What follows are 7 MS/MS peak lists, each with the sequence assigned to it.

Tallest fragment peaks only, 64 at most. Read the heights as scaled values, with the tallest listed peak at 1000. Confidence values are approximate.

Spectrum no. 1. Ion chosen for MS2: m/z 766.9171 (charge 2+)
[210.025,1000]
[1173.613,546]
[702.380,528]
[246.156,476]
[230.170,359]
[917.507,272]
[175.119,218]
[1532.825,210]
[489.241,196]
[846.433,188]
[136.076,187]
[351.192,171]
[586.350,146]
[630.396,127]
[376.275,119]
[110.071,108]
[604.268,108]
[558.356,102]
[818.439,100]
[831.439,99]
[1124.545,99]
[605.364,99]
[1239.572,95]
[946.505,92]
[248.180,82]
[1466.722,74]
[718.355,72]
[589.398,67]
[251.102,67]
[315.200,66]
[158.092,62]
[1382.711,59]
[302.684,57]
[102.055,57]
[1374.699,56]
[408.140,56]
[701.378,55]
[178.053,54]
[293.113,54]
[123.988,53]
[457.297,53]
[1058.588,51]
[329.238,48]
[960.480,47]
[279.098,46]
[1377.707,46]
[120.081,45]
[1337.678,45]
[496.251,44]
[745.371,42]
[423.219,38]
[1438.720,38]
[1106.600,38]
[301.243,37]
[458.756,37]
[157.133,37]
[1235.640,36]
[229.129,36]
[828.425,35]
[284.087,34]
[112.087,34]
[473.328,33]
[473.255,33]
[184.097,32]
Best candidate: [TMT6plex]-VQLSEFSPPGSR
ID confidence: 90%
Peak annotations:
[210.025,1000] (unknown)
[1173.613,546] (unknown)
[702.380,528] (unknown)
[246.156,476] (unknown)
[230.170,359] (cleaved tag)
[917.507,272] (unknown)
[175.119,218] (y1)
[1532.825,210] (precursor)
[489.241,196] (unknown)
[846.433,188] (unknown)
[136.076,187] (unknown)
[351.192,171] (unknown)
[586.350,146] (unknown)
[630.396,127] (unknown)
[376.275,119] (unknown)
[110.071,108] (unknown)
[604.268,108] (unknown)
[558.356,102] (unknown)
[818.439,100] (unknown)
[831.439,99] (unknown)
[1124.545,99] (unknown)
[605.364,99] (unknown)
[1239.572,95] (unknown)
[946.505,92] (unknown)
[248.180,82] (unknown)
[1466.722,74] (unknown)
[718.355,72] (unknown)
[589.398,67] (unknown)
[251.102,67] (unknown)
[315.200,66] (unknown)
[158.092,62] (y1-NH3)
[1382.711,59] (unknown)
[302.684,57] (unknown)
[102.055,57] (imm(E))
[1374.699,56] (unknown)
[408.140,56] (unknown)
[701.378,55] (unknown)
[178.053,54] (unknown)
[293.113,54] (unknown)
[123.988,53] (unknown)
[457.297,53] (b2)
[1058.588,51] (unknown)
[329.238,48] (b1)
[960.480,47] (unknown)
[279.098,46] (unknown)
[1377.707,46] (unknown)
[120.081,45] (imm(F))
[1337.678,45] (unknown)
[496.251,44] (y5-NH3)
[745.371,42] (unknown)
[423.219,38] (unknown)
[1438.720,38] (unknown)
[1106.600,38] (unknown)
[301.243,37] (a1)
[458.756,37] (unknown)
[157.133,37] (unknown)
[1235.640,36] (unknown)
[229.129,36] (unknown)
[828.425,35] (unknown)
[284.087,34] (unknown)
[112.087,34] (imm(R-NH3))
[473.328,33] (unknown)
[473.255,33] (unknown)
[184.097,32] (unknown)

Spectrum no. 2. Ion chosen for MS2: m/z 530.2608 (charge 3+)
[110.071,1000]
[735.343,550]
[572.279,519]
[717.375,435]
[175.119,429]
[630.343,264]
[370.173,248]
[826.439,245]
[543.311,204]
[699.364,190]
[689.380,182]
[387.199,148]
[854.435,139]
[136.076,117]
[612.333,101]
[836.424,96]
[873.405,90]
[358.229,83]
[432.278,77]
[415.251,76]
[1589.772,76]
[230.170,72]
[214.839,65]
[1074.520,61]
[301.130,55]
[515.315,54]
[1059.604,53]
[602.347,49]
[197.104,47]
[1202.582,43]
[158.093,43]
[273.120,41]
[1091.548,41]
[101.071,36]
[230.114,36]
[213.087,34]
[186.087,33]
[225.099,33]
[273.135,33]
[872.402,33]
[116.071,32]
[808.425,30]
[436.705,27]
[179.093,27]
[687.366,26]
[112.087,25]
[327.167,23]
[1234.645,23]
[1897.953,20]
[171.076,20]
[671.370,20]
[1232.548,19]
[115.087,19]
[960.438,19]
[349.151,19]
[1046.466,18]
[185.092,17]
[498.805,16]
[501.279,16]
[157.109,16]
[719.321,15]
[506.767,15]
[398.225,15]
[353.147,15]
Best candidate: [TMT6plex]-QGQSSHYGQPDR
ID confidence: 99%
Peak annotations:
[110.071,1000] (imm(H))
[735.343,550] (y6)
[572.279,519] (y5)
[717.375,435] (b5)
[175.119,429] (y1)
[630.343,264] (b4)
[370.173,248] (y3-NH3)
[826.439,245] (a6)
[543.311,204] (b3)
[699.364,190] (b5-H2O)
[689.380,182] (a5)
[387.199,148] (y3)
[854.435,139] (b6)
[136.076,117] (imm(Y))
[612.333,101] (b4-H2O)
[836.424,96] (b6-H2O)
[873.405,90] (unknown)
[358.229,83] (b1)
[432.278,77] (unknown)
[415.251,76] (b2)
[1589.772,76] (unknown)
[230.170,72] (cleaved tag)
[214.839,65] (unknown)
[1074.520,61] (b8)
[301.130,55] (int(HY))
[515.315,54] (a3)
[1059.604,53] (unknown)
[602.347,49] (a4)
[197.104,47] (int(SH-CO))
[1202.582,43] (b9)
[158.093,43] (y1-NH3)
[273.120,41] (y2-NH3)
[1091.548,41] (unknown)
[101.071,36] (imm(Q))
[230.114,36] (unknown)
[213.087,34] (int(PD))
[186.087,33] (int(GQ))
[225.099,33] (int(SH))
[273.135,33] (int(HY-CO))
[872.402,33] (y7)
[116.071,32] (unknown)
[808.425,30] (unknown)
[436.705,27] (y7++)
[179.093,27] (unknown)
[687.366,26] (unknown)
[112.087,25] (imm(R-NH3))
[327.167,23] (unknown)
[1234.645,23] (unknown)
[1897.953,20] (unknown)
[171.076,20] (unknown)
[671.370,20] (unknown)
[1232.548,19] (unknown)
[115.087,19] (unknown)
[960.438,19] (unknown)
[349.151,19] (int(YGQ))
[1046.466,18] (y9)
[185.092,17] (int(PD-CO))
[498.805,16] (unknown)
[501.279,16] (unknown)
[157.109,16] (y1-H2O)
[719.321,15] (unknown)
[506.767,15] (unknown)
[398.225,15] (b2-NH3)
[353.147,15] (unknown)

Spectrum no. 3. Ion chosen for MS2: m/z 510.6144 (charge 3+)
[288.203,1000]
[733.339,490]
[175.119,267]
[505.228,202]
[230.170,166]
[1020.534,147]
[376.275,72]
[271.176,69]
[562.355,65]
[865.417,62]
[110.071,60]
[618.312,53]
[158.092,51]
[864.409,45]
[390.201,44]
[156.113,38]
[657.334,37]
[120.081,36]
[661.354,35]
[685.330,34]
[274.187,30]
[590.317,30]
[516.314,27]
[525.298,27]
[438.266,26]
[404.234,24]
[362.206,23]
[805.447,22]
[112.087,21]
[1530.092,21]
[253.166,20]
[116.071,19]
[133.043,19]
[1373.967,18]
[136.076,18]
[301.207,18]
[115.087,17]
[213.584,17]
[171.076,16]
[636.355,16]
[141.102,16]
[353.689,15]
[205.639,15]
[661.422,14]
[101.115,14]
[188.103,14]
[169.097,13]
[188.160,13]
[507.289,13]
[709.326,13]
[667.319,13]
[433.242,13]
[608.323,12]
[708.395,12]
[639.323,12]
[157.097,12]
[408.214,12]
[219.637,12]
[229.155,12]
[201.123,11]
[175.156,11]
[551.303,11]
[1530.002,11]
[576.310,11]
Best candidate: [TMT6plex]-AHSC[Carbamidomethyl]PSVWK[TMT6plex]
ID confidence: 90%
Peak annotations:
[288.203,1000] (unknown)
[733.339,490] (unknown)
[175.119,267] (unknown)
[505.228,202] (unknown)
[230.170,166] (cleaved tag)
[1020.534,147] (unknown)
[376.275,72] (y1)
[271.176,69] (unknown)
[562.355,65] (y2)
[865.417,62] (unknown)
[110.071,60] (imm(H))
[618.312,53] (unknown)
[158.092,51] (unknown)
[864.409,45] (unknown)
[390.201,44] (unknown)
[156.113,38] (unknown)
[657.334,37] (a4)
[120.081,36] (unknown)
[661.354,35] (unknown)
[685.330,34] (b4)
[274.187,30] (unknown)
[590.317,30] (unknown)
[516.314,27] (unknown)
[525.298,27] (b3)
[438.266,26] (b2)
[404.234,24] (unknown)
[362.206,23] (unknown)
[805.447,22] (unknown)
[112.087,21] (unknown)
[1530.092,21] (unknown)
[253.166,20] (unknown)
[116.071,19] (unknown)
[133.043,19] (imm(C(cam)))
[1373.967,18] (unknown)
[136.076,18] (unknown)
[301.207,18] (b1)
[115.087,17] (unknown)
[213.584,17] (unknown)
[171.076,16] (unknown)
[636.355,16] (unknown)
[141.102,16] (unknown)
[353.689,15] (unknown)
[205.639,15] (unknown)
[661.422,14] (y3)
[101.115,14] (unknown)
[188.103,14] (unknown)
[169.097,13] (unknown)
[188.160,13] (unknown)
[507.289,13] (b3-H2O)
[709.326,13] (unknown)
[667.319,13] (b4-H2O)
[433.242,13] (unknown)
[608.323,12] (unknown)
[708.395,12] (unknown)
[639.323,12] (unknown)
[157.097,12] (unknown)
[408.214,12] (unknown)
[219.637,12] (b2++)
[229.155,12] (unknown)
[201.123,11] (unknown)
[175.156,11] (unknown)
[551.303,11] (unknown)
[1530.002,11] (unknown)
[576.310,11] (unknown)

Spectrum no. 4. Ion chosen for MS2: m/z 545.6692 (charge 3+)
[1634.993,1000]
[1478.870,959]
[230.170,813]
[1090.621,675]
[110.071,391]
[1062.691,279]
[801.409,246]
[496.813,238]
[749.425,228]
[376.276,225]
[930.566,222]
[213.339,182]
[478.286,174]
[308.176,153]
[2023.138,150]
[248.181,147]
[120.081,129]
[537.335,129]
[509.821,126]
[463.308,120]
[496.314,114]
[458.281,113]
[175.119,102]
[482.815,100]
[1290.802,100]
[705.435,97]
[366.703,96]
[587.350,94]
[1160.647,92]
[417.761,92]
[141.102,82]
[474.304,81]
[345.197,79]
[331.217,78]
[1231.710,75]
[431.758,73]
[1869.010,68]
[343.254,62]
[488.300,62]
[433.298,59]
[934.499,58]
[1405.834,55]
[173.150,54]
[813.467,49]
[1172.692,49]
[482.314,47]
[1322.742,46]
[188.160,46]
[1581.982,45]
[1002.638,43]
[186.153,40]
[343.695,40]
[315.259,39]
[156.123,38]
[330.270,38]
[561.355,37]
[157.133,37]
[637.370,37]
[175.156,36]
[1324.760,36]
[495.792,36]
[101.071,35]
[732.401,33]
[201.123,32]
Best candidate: [TMT6plex]-DIK[TMT6plex]DLESK[TMT6plex]
ID confidence: 90%
Peak annotations:
[1634.993,1000] (precursor)
[1478.870,959] (unknown)
[230.170,813] (cleaved tag)
[1090.621,675] (unknown)
[110.071,391] (unknown)
[1062.691,279] (unknown)
[801.409,246] (unknown)
[496.813,238] (unknown)
[749.425,228] (unknown)
[376.276,225] (y1)
[930.566,222] (b4)
[213.339,182] (unknown)
[478.286,174] (unknown)
[308.176,153] (unknown)
[2023.138,150] (unknown)
[248.181,147] (unknown)
[120.081,129] (unknown)
[537.335,129] (unknown)
[509.821,126] (unknown)
[463.308,120] (y2)
[496.314,114] (unknown)
[458.281,113] (b2)
[175.119,102] (unknown)
[482.815,100] (unknown)
[1290.802,100] (y7)
[705.435,97] (y4)
[366.703,96] (unknown)
[587.350,94] (unknown)
[1160.647,92] (unknown)
[417.761,92] (unknown)
[141.102,82] (unknown)
[474.304,81] (unknown)
[345.197,79] (b1)
[331.217,78] (unknown)
[1231.710,75] (unknown)
[431.758,73] (unknown)
[1869.010,68] (unknown)
[343.254,62] (unknown)
[488.300,62] (unknown)
[433.298,59] (unknown)
[934.499,58] (unknown)
[1405.834,55] (unknown)
[173.150,54] (unknown)
[813.467,49] (unknown)
[1172.692,49] (b6)
[482.314,47] (unknown)
[1322.742,46] (unknown)
[188.160,46] (unknown)
[1581.982,45] (unknown)
[1002.638,43] (unknown)
[186.153,40] (unknown)
[343.695,40] (unknown)
[315.259,39] (unknown)
[156.123,38] (unknown)
[330.270,38] (unknown)
[561.355,37] (unknown)
[157.133,37] (unknown)
[637.370,37] (unknown)
[175.156,36] (unknown)
[1324.760,36] (unknown)
[495.792,36] (unknown)
[101.071,35] (unknown)
[732.401,33] (unknown)
[201.123,32] (unknown)

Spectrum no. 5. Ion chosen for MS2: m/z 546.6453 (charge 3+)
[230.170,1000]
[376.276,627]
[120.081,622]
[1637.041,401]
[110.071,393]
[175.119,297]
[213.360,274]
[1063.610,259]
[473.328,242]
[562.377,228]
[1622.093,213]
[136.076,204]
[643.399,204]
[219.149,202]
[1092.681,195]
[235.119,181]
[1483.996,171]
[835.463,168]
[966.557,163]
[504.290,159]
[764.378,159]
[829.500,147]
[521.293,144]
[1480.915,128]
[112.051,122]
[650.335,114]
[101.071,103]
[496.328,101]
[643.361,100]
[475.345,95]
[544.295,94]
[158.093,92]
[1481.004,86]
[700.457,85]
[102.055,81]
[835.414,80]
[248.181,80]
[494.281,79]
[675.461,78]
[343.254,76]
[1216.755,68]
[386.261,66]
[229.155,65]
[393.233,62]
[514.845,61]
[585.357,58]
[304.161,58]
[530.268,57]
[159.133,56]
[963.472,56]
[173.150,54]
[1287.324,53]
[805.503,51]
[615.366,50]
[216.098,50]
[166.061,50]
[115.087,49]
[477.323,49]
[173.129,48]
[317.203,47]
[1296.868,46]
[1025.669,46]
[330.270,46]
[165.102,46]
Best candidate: [TMT6plex]-YQENAQLSVK[TMT6plex]
ID confidence: 99%
Peak annotations:
[230.170,1000] (cleaved tag)
[376.276,627] (y1)
[120.081,622] (unknown)
[1637.041,401] (unknown)
[110.071,393] (unknown)
[175.119,297] (unknown)
[213.360,274] (unknown)
[1063.610,259] (unknown)
[473.328,242] (unknown)
[562.377,228] (y3)
[1622.093,213] (unknown)
[136.076,204] (imm(Y))
[643.399,204] (unknown)
[219.149,202] (unknown)
[1092.681,195] (unknown)
[235.119,181] (unknown)
[1483.996,171] (unknown)
[835.463,168] (unknown)
[966.557,163] (unknown)
[504.290,159] (unknown)
[764.378,159] (b4)
[829.500,147] (unknown)
[521.293,144] (b2)
[1480.915,128] (unknown)
[112.051,122] (unknown)
[650.335,114] (b3)
[101.071,103] (imm(Q))
[496.328,101] (unknown)
[643.361,100] (unknown)
[475.345,95] (y2)
[544.295,94] (unknown)
[158.093,92] (unknown)
[1481.004,86] (unknown)
[700.457,85] (unknown)
[102.055,81] (imm(E))
[835.414,80] (b5)
[248.181,80] (unknown)
[494.281,79] (unknown)
[675.461,78] (y4)
[343.254,76] (unknown)
[1216.755,68] (unknown)
[386.261,66] (unknown)
[229.155,65] (unknown)
[393.233,62] (b1)
[514.845,61] (unknown)
[585.357,58] (unknown)
[304.161,58] (unknown)
[530.268,57] (unknown)
[159.133,56] (unknown)
[963.472,56] (b6)
[173.150,54] (unknown)
[1287.324,53] (unknown)
[805.503,51] (unknown)
[615.366,50] (unknown)
[216.098,50] (unknown)
[166.061,50] (unknown)
[115.087,49] (unknown)
[477.323,49] (unknown)
[173.129,48] (unknown)
[317.203,47] (unknown)
[1296.868,46] (unknown)
[1025.669,46] (unknown)
[330.270,46] (unknown)
[165.102,46] (unknown)

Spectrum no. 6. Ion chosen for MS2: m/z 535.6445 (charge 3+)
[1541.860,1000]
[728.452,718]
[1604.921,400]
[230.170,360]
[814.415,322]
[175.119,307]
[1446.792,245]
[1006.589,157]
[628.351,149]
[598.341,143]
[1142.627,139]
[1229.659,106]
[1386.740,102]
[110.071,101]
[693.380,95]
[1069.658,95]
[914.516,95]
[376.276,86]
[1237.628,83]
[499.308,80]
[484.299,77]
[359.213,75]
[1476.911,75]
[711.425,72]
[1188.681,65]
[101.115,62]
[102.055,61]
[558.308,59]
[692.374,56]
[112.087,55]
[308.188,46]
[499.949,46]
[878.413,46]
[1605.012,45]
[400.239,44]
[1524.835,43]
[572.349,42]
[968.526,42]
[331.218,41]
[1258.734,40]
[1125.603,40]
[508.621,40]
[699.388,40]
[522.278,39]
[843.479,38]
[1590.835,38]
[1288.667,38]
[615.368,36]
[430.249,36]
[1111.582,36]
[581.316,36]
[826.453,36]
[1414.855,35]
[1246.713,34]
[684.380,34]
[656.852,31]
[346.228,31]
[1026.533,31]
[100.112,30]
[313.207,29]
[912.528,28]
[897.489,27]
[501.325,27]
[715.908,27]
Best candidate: [TMT6plex]-EAQMAAK[TMT6plex]LER
ID confidence: 90%
Peak annotations:
[1541.860,1000] (unknown)
[728.452,718] (unknown)
[1604.921,400] (precursor)
[230.170,360] (cleaved tag)
[814.415,322] (unknown)
[175.119,307] (y1)
[1446.792,245] (unknown)
[1006.589,157] (unknown)
[628.351,149] (unknown)
[598.341,143] (unknown)
[1142.627,139] (unknown)
[1229.659,106] (unknown)
[1386.740,102] (unknown)
[110.071,101] (unknown)
[693.380,95] (unknown)
[1069.658,95] (unknown)
[914.516,95] (unknown)
[376.276,86] (unknown)
[1237.628,83] (unknown)
[499.308,80] (unknown)
[484.299,77] (unknown)
[359.213,75] (b1)
[1476.911,75] (unknown)
[711.425,72] (unknown)
[1188.681,65] (b7)
[101.115,62] (unknown)
[102.055,61] (imm(E))
[558.308,59] (b3)
[692.374,56] (unknown)
[112.087,55] (imm(R-NH3))
[308.188,46] (unknown)
[499.949,46] (unknown)
[878.413,46] (unknown)
[1605.012,45] (unknown)
[400.239,44] (unknown)
[1524.835,43] (unknown)
[572.349,42] (unknown)
[968.526,42] (unknown)
[331.218,41] (a1)
[1258.734,40] (unknown)
[1125.603,40] (unknown)
[508.621,40] (unknown)
[699.388,40] (unknown)
[522.278,39] (unknown)
[843.479,38] (unknown)
[1590.835,38] (unknown)
[1288.667,38] (unknown)
[615.368,36] (unknown)
[430.249,36] (b2)
[1111.582,36] (unknown)
[581.316,36] (unknown)
[826.453,36] (unknown)
[1414.855,35] (unknown)
[1246.713,34] (y9)
[684.380,34] (unknown)
[656.852,31] (unknown)
[346.228,31] (unknown)
[1026.533,31] (unknown)
[100.112,30] (unknown)
[313.207,29] (unknown)
[912.528,28] (unknown)
[897.489,27] (unknown)
[501.325,27] (unknown)
[715.908,27] (b9++)

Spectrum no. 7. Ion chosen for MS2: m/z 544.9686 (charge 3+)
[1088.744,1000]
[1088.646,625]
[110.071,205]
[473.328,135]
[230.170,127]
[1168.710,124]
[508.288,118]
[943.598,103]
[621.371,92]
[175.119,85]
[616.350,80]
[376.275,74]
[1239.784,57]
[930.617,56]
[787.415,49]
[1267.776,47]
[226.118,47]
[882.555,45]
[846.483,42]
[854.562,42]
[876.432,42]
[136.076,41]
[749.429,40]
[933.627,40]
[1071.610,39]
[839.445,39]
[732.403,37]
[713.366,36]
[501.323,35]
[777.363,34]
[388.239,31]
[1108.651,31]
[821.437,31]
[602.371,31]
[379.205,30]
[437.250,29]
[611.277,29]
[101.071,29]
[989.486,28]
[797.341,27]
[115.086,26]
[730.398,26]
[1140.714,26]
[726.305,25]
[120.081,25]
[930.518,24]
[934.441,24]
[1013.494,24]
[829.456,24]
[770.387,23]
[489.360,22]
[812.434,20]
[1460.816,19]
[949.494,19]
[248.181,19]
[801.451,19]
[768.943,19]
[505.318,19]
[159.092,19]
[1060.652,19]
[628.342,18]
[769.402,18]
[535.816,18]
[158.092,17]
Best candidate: [TMT6plex]-SALDNGPQIAYVR
ID confidence: 99%
Peak annotations:
[1088.744,1000] (unknown)
[1088.646,625] (unknown)
[110.071,205] (unknown)
[473.328,135] (a3)
[230.170,127] (cleaved tag)
[1168.710,124] (unknown)
[508.288,118] (y4)
[943.598,103] (unknown)
[621.371,92] (y5)
[175.119,85] (y1)
[616.350,80] (b4)
[376.275,74] (unknown)
[1239.784,57] (unknown)
[930.617,56] (unknown)
[787.415,49] (b6)
[1267.776,47] (unknown)
[226.118,47] (unknown)
[882.555,45] (unknown)
[846.483,42] (y7)
[854.562,42] (unknown)
[876.432,42] (unknown)
[136.076,41] (imm(Y))
[749.429,40] (y6)
[933.627,40] (unknown)
[1071.610,39] (unknown)
[839.445,39] (unknown)
[732.403,37] (y6-NH3)
[713.366,36] (b5-NH3)
[501.323,35] (b3)
[777.363,34] (unknown)
[388.239,31] (b2)
[1108.651,31] (unknown)
[821.437,31] (unknown)
[602.371,31] (unknown)
[379.205,30] (unknown)
[437.250,29] (y3)
[611.277,29] (unknown)
[101.071,29] (imm(Q))
[989.486,28] (unknown)
[797.341,27] (unknown)
[115.086,26] (unknown)
[730.398,26] (b5)
[1140.714,26] (unknown)
[726.305,25] (unknown)
[120.081,25] (unknown)
[930.518,24] (unknown)
[934.441,24] (unknown)
[1013.494,24] (unknown)
[829.456,24] (y7-NH3)
[770.387,23] (b6-NH3)
[489.360,22] (unknown)
[812.434,20] (unknown)
[1460.816,19] (unknown)
[949.494,19] (unknown)
[248.181,19] (unknown)
[801.451,19] (unknown)
[768.943,19] (unknown)
[505.318,19] (unknown)
[159.092,19] (unknown)
[1060.652,19] (unknown)
[628.342,18] (unknown)
[769.402,18] (b6-H2O)
[535.816,18] (unknown)
[158.092,17] (y1-NH3)

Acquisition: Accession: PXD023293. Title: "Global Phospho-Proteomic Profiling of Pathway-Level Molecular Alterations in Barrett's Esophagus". The sample is from Homo sapiens. Pilot study mapping proteome and phosphoproteome changes in Barrett's esophagus lesions versus paired adjacent normal squamous tissue and biopsies from non-Barrett's patients. Two cohorts of ten biopsies each (discovery, deeply fractionated; validation, shallow) were TMT-multiplexed, with phosphopeptide enrichment. Protease used: trypsin. Source instrument: Q Exactive HF-X. Fragments with a clear isotope pattern were recalculated as singly charged ions.